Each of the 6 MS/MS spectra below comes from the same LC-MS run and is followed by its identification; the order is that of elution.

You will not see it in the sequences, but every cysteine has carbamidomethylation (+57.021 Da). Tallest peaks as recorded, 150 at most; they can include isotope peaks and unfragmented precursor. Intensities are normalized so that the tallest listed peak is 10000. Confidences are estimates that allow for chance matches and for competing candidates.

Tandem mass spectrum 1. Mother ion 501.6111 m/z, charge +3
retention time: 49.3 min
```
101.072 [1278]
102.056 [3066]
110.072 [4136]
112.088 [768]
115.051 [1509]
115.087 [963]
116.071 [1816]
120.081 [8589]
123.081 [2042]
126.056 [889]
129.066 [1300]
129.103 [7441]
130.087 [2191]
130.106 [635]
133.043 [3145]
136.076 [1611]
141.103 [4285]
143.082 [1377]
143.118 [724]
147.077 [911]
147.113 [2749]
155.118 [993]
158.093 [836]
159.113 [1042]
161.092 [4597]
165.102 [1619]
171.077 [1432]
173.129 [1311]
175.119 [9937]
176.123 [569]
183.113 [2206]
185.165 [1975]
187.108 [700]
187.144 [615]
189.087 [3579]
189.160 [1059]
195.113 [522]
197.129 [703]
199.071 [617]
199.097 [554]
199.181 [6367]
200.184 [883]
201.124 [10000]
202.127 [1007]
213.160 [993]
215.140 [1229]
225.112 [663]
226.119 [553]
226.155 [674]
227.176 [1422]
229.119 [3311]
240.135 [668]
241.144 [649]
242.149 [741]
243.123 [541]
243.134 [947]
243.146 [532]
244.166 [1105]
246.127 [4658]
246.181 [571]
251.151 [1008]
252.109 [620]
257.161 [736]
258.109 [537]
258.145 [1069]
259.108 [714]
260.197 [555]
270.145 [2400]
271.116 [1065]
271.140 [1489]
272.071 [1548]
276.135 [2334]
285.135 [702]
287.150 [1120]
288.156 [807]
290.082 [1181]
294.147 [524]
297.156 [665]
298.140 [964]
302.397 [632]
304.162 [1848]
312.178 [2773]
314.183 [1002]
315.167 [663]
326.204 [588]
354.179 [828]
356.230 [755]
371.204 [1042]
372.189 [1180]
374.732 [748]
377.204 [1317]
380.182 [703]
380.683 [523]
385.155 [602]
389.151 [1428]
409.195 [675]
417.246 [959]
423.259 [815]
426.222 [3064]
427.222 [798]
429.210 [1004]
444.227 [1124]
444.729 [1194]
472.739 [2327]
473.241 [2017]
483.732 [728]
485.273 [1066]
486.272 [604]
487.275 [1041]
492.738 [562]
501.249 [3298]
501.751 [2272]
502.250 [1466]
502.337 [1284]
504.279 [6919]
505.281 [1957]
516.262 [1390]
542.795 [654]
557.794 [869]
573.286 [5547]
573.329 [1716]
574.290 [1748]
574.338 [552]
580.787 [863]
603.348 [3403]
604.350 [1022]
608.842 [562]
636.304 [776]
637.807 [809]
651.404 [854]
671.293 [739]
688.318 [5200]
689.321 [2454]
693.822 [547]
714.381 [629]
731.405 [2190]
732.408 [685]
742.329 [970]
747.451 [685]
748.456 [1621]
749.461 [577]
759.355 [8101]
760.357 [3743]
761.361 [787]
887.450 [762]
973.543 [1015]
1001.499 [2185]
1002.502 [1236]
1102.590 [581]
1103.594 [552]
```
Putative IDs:
* TSVLEK(gg)QVSLER | confident, 99%
Mods: a diglycine remnant of ubiquitin on K6; Mass error: +1.0 ppm; Matched intensity: 21%; Organism: Homo sapiens
Peak labels: 101.072 imm. Q, 102.056 imm. E, 112.088 imm. R-NH3, 158.093 y1-NH3, 161.092 a2, 171.077 b2-H2O, 175.119 y1, 176.123 y1 M+1, 189.087 b2, 270.145 b3-H2O, 304.162 y2, 417.246 y3, 487.275 y7^2, 504.279 y4, 505.281 y4 M+1, 542.795 y8-H2O^2, 603.348 y5, 604.350 y5 M+1, 714.381 y6-NH3, 731.405 y6, 732.408 y6 M+1, 973.543 y7, 1102.590 y8, 1103.594 y8 M+1

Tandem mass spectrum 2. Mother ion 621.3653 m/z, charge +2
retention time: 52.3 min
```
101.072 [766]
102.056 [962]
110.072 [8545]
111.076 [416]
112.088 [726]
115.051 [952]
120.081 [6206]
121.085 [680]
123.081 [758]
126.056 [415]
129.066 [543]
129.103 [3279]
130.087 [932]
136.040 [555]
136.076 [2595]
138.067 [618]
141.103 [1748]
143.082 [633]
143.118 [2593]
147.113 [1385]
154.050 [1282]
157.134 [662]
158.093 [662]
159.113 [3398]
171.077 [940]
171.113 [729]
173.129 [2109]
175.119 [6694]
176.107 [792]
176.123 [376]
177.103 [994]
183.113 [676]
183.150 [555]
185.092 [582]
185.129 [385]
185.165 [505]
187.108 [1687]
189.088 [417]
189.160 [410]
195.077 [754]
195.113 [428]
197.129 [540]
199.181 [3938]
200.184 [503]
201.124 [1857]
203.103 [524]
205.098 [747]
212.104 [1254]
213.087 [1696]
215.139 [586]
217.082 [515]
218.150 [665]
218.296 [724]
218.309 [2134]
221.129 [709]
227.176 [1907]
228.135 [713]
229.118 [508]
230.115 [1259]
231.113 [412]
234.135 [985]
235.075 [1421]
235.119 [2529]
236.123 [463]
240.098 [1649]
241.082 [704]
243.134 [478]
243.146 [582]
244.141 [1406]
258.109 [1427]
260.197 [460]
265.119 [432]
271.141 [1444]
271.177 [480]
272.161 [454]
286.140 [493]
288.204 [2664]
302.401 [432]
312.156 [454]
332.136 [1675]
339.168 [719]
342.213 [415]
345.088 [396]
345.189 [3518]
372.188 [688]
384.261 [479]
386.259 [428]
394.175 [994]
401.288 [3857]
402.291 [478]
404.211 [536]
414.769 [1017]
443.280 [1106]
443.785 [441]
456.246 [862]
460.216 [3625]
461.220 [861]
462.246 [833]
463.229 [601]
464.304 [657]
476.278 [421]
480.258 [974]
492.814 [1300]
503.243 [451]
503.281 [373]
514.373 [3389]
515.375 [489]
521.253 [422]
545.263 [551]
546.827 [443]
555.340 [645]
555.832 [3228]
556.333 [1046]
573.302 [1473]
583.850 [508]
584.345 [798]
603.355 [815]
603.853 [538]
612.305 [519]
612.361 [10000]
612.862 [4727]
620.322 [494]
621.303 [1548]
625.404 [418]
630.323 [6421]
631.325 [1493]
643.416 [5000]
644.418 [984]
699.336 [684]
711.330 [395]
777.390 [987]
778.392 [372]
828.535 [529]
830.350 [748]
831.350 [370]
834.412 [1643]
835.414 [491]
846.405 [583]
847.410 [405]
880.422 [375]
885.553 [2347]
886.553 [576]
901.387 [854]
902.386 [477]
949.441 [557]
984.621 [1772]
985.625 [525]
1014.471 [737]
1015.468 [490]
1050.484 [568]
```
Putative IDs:
* QEVK(gg)EILLR | confident, 99%
Mods: a diglycine remnant of ubiquitin on K4; Mass error: +1.7 ppm; Matched intensity: 31%; Organism: Homo sapiens
Peak labels: 101.072 a1, 102.056 imm. E, 112.088 imm. R-NH3, 158.093 y1-NH3, 175.119 y1, 176.123 y1 M+1, 230.115 a2, 240.098 b2-H2O, 241.082 b2-NH3, 258.109 b2, 271.177 y2-NH3, 288.204 y2, 339.168 b3-H2O, 384.261 y3-NH3, 401.288 y3, 402.291 y3 M+1, 443.280 y6^2, 443.785 y6^2 M+1, 492.814 y7^2, 514.373 y4, 515.375 y4 M+1, 584.345 internal-VK(gg)EI, 612.361 p-H2O^2, 612.862 p-H2O^2 M+1, 625.404 y5-H2O, 643.416 y5, 644.418 y5 M+1, 711.330 b5-NH3, 885.553 y6, 886.553 y6 M+1, 984.621 y7, 985.625 y7 M+1

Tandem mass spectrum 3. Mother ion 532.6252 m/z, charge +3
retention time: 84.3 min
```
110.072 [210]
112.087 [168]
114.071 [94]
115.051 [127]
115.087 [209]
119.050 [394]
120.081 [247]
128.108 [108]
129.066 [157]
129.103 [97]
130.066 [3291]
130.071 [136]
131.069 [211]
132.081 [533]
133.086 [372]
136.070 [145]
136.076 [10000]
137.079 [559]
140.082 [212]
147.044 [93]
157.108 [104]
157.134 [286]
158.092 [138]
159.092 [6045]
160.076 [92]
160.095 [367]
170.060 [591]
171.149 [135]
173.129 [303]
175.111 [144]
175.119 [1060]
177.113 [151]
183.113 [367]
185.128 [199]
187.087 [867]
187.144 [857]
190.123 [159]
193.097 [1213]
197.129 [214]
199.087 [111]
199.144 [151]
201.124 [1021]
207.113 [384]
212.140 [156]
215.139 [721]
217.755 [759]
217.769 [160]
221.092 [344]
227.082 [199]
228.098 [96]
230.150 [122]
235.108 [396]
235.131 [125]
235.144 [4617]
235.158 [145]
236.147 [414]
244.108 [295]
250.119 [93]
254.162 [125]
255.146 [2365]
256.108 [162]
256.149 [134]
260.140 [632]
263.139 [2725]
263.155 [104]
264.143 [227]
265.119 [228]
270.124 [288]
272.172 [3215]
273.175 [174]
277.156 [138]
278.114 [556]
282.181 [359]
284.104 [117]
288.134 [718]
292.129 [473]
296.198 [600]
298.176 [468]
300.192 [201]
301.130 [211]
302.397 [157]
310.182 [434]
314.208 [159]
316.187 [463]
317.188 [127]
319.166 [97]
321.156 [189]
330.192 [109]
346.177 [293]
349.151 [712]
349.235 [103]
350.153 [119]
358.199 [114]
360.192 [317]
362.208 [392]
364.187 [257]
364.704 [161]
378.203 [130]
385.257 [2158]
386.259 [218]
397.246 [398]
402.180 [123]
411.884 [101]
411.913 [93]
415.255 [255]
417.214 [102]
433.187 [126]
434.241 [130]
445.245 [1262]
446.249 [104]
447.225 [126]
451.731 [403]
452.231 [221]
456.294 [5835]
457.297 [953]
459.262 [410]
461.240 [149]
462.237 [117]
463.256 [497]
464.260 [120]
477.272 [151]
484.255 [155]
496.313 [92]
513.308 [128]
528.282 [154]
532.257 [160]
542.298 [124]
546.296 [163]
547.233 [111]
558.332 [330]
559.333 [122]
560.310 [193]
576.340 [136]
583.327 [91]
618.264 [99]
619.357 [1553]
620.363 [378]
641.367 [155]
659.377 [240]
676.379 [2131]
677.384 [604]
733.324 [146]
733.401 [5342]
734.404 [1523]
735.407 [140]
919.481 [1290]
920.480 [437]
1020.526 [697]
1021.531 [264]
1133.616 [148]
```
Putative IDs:
* YVVTITWGGYAIPR | confident, 99%
Mods: none; Mass error: +1.9 ppm; Matched intensity: 81%; Organism: Homo sapiens
Peak labels: 112.087 imm. R-NH3, 115.051 internal-GG, 136.076 imm. Y, 137.079 imm. Y M+1, 157.108 y1-H2O, 157.134 internal-AI-CO, 158.092 y1-NH3, 159.092 imm. W, 160.095 imm. W M+1, 171.149 internal-VV-CO, 173.129 internal-VT-CO, 175.119 y1, 183.113 internal-VT-H2O, 185.128 internal-AI, 187.144 internal-TI-CO, 193.097 internal-GY-CO, 197.129 internal-TI-H2O, 199.144 internal-VV, 201.124 internal-VT, 207.113 internal-YA-CO, 215.139 internal-TI, 221.092 internal-GY, 235.108 internal-YA, 235.144 a2, 236.147 a2 M+1, 244.108 internal-WG, 254.162 y2-H2O, 255.146 y2-NH3, 256.149 y2-NH3 M+1, 260.140 internal-TW-CO, 263.139 b2, 264.143 b2 M+1, 270.124 internal-TW-H2O, 272.172 y2, 273.175 y2 M+1, 278.114 internal-GGY, 282.181 internal-AIP, 288.134 internal-TW, 292.129 internal-GYA, 296.198 internal-VTI-H2O, 298.176 internal-TIT-H2O, 300.192 internal-VVT, 301.130 internal-WGG, 310.182 y5^2, 314.208 internal-VTI, 316.187 internal-TIT, 317.188 internal-TIT M+1, 349.151 internal-GGYA, 350.153 internal-GGYA M+1, 362.208 b3, 385.257 y3, 386.259 y3 M+1, 402.180 internal-TWGG, 415.255 internal-VTIT, 445.245 b4-H2O, 446.249 b4-H2O M+1, 451.731 y8-NH3^2, 452.231 y8-NH3^2 M+1, 456.294 y4, 457.297 y4 M+1, 463.256 b4, 464.260 b4 M+1, 558.332 b5-H2O, 559.333 b5-H2O M+1, 576.340 b5, 619.357 y5, 620.363 y5 M+1, 659.377 b6-H2O, 676.379 y6, 677.384 y6 M+1, 733.401 y7, 734.404 y7 M+1, 735.407 y7 M+2, 919.481 y8, 920.480 y8 M+1, 1020.526 y9, 1021.531 y9 M+1, 1133.616 y10

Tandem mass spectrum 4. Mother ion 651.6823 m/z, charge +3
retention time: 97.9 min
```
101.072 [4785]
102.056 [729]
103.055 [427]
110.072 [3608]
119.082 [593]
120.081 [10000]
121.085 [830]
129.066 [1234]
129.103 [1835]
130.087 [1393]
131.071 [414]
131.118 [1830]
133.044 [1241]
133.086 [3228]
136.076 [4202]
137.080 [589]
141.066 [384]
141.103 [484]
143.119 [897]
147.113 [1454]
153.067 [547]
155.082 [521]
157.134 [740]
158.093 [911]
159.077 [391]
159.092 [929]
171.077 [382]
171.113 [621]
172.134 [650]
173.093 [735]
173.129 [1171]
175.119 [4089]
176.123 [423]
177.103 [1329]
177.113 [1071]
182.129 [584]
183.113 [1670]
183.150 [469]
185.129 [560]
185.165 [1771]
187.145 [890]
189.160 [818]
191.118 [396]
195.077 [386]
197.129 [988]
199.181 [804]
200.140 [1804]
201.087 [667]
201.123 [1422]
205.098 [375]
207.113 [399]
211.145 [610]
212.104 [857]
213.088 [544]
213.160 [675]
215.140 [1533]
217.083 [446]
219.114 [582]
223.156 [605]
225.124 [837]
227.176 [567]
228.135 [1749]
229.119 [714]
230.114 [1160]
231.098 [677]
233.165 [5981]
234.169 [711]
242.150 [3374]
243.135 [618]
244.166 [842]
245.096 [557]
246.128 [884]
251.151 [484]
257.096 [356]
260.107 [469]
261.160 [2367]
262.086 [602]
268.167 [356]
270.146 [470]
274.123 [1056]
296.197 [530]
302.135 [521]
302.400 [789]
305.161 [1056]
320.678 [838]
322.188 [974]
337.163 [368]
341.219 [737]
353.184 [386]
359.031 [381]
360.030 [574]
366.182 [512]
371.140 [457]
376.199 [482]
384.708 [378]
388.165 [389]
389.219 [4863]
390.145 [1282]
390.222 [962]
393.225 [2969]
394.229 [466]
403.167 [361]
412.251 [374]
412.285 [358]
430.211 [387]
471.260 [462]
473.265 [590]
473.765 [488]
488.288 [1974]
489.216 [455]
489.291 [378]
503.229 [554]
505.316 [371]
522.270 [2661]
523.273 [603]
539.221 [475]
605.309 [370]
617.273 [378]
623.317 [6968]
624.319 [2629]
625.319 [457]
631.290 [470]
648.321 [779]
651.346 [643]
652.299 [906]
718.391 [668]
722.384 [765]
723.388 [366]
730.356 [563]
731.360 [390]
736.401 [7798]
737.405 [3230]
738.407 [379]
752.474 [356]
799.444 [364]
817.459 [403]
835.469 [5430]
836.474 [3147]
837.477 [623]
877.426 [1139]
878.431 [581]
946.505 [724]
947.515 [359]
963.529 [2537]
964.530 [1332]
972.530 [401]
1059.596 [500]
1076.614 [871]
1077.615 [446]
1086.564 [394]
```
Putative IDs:
* FIQVCTQLQVLTEAFR | confident, 99%
Mods: only the fixed ones; Mass error: +3.1 ppm; Matched intensity: 66%; Organism: Homo sapiens
Peak labels: 101.072 imm. Q, 102.056 imm. E, 120.081 imm. F, 121.085 imm. F M+1, 133.044 imm. C(cam), 158.093 y1-NH3, 173.093 internal-EA-CO, 175.119 y1, 176.123 y1 M+1, 185.165 internal-VL-CO, 187.145 internal-LT-CO, 191.118 internal-AF-CO, 197.129 internal-LT-H2O, 200.140 internal-QV-CO, 201.087 internal-EA, 212.104 internal-TQ-H2O, 213.088 internal-TE-H2O, 213.160 internal-VL, 215.140 internal-LT, 219.114 internal-AF, 228.135 internal-QV, 230.114 internal-TQ, 231.098 internal-TE, 233.165 a2, 234.169 a2 M+1, 242.150 internal-IQ, 260.107 internal-VC, 261.160 b2, 262.086 internal-CT, 302.135 internal-TEA, 305.161 y2-NH3, 322.188 y2, 341.219 internal-IQV, 376.199 y3-NH3, 388.165 internal-QVC, 389.219 b3, 390.145 internal-CTQ, 390.222 b3 M+1, 393.225 y3, 394.229 y3 M+1, 471.260 b4-NH3, 473.265 y8-H2O^2, 473.765 y8-H2O^2 M+1, 488.288 b4, 489.216 internal-QVCT, 489.291 b4 M+1, 503.229 internal-CTQL, 522.270 y4, 523.273 y4 M+1, 605.309 y5-H2O, 623.317 y5, 624.319 y5 M+1, 625.319 y5 M+2, 631.290 b5-NH3, 648.321 b5, 718.391 y6-H2O, 736.401 y6, 737.405 y6 M+1, 738.407 y6 M+2, 817.459 y7-H2O, 835.469 y7, 836.474 y7 M+1, 837.477 y7 M+2, 877.426 b7, 878.431 b7 M+1, 946.505 y8-NH3, 947.515 y8-NH3 M+1, 963.529 y8, 964.530 y8 M+1, 1059.596 y9-NH3, 1076.614 y9, 1077.615 y9 M+1

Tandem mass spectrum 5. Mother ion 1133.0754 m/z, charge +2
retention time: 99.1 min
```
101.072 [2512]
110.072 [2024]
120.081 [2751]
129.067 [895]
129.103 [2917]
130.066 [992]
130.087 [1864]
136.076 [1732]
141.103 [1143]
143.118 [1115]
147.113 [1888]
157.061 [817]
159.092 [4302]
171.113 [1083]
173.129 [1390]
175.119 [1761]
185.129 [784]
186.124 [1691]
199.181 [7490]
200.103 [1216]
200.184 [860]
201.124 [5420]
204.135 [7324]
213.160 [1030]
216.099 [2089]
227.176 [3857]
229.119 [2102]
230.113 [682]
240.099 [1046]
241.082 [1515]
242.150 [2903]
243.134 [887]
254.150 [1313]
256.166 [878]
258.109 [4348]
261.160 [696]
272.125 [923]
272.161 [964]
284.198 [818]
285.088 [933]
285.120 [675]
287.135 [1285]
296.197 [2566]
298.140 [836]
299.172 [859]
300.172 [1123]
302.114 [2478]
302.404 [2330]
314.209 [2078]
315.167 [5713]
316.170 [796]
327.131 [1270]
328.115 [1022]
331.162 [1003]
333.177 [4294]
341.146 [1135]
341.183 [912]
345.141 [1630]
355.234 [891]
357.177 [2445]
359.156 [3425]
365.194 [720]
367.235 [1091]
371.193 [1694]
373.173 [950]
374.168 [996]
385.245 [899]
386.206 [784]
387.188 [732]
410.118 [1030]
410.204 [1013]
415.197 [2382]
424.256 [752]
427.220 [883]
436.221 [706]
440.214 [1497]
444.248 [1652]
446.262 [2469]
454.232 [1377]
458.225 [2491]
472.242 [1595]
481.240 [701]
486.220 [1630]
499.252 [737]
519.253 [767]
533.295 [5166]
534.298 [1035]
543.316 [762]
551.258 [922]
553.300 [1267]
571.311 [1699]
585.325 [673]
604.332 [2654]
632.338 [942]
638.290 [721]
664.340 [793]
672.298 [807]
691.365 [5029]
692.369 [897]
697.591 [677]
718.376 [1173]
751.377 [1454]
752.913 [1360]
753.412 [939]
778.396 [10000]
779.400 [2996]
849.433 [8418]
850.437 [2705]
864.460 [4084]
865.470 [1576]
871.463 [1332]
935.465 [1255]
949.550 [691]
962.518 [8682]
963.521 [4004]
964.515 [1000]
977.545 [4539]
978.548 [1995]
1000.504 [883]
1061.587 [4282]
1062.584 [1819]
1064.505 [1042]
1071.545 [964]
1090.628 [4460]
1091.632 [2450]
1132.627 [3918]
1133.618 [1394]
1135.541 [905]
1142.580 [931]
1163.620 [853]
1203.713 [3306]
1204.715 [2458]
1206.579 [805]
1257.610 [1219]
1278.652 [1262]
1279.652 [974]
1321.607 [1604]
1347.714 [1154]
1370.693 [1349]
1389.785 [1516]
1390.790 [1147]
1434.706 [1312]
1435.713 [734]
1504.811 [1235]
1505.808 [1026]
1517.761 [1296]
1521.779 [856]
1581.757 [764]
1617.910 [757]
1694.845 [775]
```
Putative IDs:
* ISDGVVLFIDAAEGVM(ox)LNTER | probable, 90%
Mods: oxidation on M16; Mass error: +0.2 ppm; Matched intensity: 15%; Organism: Homo sapiens
Peak labels: 120.081 imm. F, 173.129 a2, 175.119 y1, 201.124 b2, 287.135 y2-NH3, 298.140 b3-H2O, 373.173 b4, 444.248 a5, 454.232 b5-H2O, 472.242 b5, 519.253 y4, 543.316 a6, 553.300 b6-H2O, 571.311 b6, 632.338 y5, 871.463 y8-CH4SO, 935.465 y8, 1000.504 y9-CH4SO, 1064.505 y9, 1071.545 y10-CH4SO, 1135.541 y10, 1142.580 y11-CH4SO, 1206.579 y11, 1257.610 y12-CH4SO, 1321.607 y12, 1370.693 y13-CH4SO, 1434.706 y13, 1435.713 y13 M+1, 1517.761 y14-CH4SO, 1581.757 y14, 1694.845 y15
Likely co-fragmented peptide: IISLADNHILLWDLQESSSQAVLASSASLEGK (3+, m/z 1132.60): 147.113 y1, 204.135 y2, 227.176 b2, 314.209 b3, 333.177 y3, 446.262 y4, 533.295 y5, 604.332 y6, 691.365 y7, 778.396 y8, 849.433 y9, 864.460 b8, 962.518 y10, 977.545 b9, 1061.587 y11, 1090.628 b10, 1132.627 y12, 1203.713 b11, 1347.714 y14, 1389.785 b12, 1504.811 b13, 1521.779 y16, 1617.910 b14

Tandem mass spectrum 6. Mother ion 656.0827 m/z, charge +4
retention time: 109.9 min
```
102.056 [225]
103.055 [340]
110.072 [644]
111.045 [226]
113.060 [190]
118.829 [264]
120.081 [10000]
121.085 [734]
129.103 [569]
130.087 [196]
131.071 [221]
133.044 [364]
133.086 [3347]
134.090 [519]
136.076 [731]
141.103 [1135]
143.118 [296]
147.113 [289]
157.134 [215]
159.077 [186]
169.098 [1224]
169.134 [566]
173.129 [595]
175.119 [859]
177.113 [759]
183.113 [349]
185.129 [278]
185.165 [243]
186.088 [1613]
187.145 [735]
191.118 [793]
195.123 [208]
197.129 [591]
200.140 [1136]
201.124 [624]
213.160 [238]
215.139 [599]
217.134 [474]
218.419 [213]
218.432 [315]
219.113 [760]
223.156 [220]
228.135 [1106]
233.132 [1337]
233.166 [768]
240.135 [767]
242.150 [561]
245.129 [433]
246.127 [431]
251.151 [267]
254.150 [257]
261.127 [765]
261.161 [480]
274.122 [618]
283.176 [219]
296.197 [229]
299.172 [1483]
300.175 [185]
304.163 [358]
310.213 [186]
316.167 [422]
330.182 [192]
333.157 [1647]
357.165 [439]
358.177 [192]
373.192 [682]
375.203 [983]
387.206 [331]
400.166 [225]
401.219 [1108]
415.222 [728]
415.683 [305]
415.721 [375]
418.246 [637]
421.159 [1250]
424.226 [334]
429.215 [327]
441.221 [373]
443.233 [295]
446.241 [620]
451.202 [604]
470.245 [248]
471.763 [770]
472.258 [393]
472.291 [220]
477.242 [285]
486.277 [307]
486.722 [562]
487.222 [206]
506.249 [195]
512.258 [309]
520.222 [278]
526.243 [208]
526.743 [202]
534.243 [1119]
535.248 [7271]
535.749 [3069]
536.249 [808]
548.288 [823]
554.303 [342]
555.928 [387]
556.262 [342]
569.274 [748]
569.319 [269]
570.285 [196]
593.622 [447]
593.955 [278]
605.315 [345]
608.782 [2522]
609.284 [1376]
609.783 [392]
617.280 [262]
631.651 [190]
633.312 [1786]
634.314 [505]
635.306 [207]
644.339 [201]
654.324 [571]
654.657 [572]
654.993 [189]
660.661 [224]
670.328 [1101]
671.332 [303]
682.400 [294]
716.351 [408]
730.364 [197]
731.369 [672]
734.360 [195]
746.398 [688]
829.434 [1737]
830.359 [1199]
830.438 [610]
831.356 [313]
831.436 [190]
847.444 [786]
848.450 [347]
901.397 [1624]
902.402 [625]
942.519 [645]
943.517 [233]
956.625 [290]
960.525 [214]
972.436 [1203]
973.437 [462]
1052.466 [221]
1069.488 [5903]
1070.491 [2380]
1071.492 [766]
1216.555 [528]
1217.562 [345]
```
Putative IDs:
* M(ox)ICLVLTIFANLFPAACTGAHER | confident, 99%
Mods: oxidation on M1; Mass error: +2.0 ppm; Matched intensity: 76%; Organism: Homo sapiens
Peak labels: 102.056 imm. E, 110.072 imm. H, 120.081 imm. F, 121.085 imm. F M+1, 133.044 imm. C(cam), 141.103 internal-PA-CO, 159.077 internal-TG, 169.098 internal-PA, 175.119 y1, 185.165 internal-LV-CO, 186.088 internal-AN, 187.145 internal-LT-CO, 191.118 internal-FA-CO, 197.129 b2-CH4SO, 200.140 internal-NL-CO, 213.160 internal-LV, 215.139 internal-LT, 217.134 internal-FP-CO, 219.113 internal-FA, 228.135 internal-NL, 233.132 a2, 233.166 internal-IF-CO, 240.135 internal-PAA, 245.129 internal-FP, 246.127 internal-IC-CO, 261.127 b2, 261.161 internal-IF, 274.122 internal-IC, 299.172 internal-ANL, 300.175 internal-ANL M+1, 304.163 y2, 316.167 internal-FPA, 333.157 internal-FAN, 357.165 y10^3, 373.192 internal-CLV, 375.203 internal-NLF, 387.206 internal-ICL, 400.166 internal-PAAC, 415.683 y7^2, 421.159 b3, 441.221 y3, 446.241 internal-IFAN, 451.202 y8^2, 470.245 b4-CH4SO, 472.258 internal-NLFP, 486.277 internal-ICLV, 486.722 y9^2, 487.222 y9^2 M+1, 506.249 a4, 512.258 y4, 526.243 y10-H2O^2, 526.743 y10-H2O^2 M+1, 534.243 b4, 535.248 y10^2, 535.749 y10^2 M+1, 536.249 y10^2 M+2, 605.315 a5, 608.782 y11^2, 609.284 y11^2 M+1, 609.783 y11^2 M+2, 633.312 b5, 634.314 b5 M+1, 670.328 y6, 671.332 y6 M+1, 682.400 b6-CH4SO, 746.398 b6, 829.434 b7-H2O, 830.359 y7, 830.438 b7-H2O M+1, 831.356 y7 M+1, 831.436 b7-H2O M+2, 847.444 b7, 848.450 b7 M+1, 901.397 y8, 902.402 y8 M+1, 942.519 b8-H2O, 943.517 b8-H2O M+1, 960.525 b8, 972.436 y9, 973.437 y9 M+1, 1052.466 y10-NH3, 1069.488 y10, 1070.491 y10 M+1, 1071.492 y10 M+2, 1216.555 y11, 1217.562 y11 M+1

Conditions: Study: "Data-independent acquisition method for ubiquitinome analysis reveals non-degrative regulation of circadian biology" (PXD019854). Source organism: Homo sapiens. The study develops a data-independent acquisition workflow for antibody-enriched diGly (ubiquitin remnant) peptides and applies it to TNF signaling and the circadian ubiquitinome in human cell lines. Proteins were digested with trypsin. Fragmentation by HCD; spectra measured on Q Exactive.